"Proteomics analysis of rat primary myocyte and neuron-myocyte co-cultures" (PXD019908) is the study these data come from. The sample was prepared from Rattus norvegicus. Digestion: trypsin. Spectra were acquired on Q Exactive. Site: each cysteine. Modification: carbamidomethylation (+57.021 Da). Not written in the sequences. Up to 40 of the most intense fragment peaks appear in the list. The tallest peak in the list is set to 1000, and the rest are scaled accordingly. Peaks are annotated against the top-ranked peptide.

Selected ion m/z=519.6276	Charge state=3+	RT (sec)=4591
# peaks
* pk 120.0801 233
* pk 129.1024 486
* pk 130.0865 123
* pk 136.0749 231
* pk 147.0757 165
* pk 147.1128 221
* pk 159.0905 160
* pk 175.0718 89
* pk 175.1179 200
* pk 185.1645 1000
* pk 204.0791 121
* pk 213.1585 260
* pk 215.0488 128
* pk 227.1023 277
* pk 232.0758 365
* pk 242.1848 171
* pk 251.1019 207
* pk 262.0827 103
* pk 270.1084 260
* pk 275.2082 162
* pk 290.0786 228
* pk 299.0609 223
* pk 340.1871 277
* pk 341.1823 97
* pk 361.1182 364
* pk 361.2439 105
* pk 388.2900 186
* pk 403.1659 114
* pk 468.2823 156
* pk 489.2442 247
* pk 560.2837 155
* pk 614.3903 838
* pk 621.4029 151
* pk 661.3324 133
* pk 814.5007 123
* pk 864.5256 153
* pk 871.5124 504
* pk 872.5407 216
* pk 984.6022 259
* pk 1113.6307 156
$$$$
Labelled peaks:
  129.10 y1-H2O
  130.09 y1-NH3
  147.11 y1
  185.16 a2
  213.16 b2
  275.21 y2
  340.19 LPE internal
  361.12 ACE internal
  388.29 y3
  403.17 CEL internal
  468.28 PELK internal
  614.39 y5
  814.50 y7
  871.51 y8
  984.60 y9
  1113.63 y10
Best hit: VIACELGSLPELKK
Estimated probability: 99%
Mods: only the fixed ones; Chemical formula: C69H121N17O21S; Monoisotopic mass: 1555.8644 Da; Intensity explained: 54%; Source protein: Leucine--tRNA ligase, cytoplasmic (Lars1, Q5PPJ6); Taxon: Rattus norvegicus; Order not shown by the fragments: V1-I2, A3-C4, S8-L9, P10-E11